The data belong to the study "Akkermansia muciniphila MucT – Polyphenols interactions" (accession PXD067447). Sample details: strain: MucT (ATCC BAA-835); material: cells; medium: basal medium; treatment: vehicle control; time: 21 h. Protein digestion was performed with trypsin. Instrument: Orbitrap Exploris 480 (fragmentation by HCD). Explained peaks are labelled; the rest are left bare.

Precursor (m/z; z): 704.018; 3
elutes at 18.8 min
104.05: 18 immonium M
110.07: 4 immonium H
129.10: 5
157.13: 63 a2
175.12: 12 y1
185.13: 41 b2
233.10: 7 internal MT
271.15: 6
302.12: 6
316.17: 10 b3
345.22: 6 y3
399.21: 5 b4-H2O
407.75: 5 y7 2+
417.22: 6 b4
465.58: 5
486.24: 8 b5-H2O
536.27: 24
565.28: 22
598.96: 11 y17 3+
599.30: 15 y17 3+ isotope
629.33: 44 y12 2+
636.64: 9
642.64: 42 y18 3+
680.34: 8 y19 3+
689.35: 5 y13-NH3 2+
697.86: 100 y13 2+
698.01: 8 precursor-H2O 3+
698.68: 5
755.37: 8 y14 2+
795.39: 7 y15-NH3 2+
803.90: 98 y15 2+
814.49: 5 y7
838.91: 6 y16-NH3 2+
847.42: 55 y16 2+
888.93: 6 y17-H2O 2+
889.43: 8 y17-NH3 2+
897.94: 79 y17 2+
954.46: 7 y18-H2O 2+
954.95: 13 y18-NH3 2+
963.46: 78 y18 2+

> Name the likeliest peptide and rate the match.
AIMTSPDHPSGSDRLAEAVR (confidence 99%)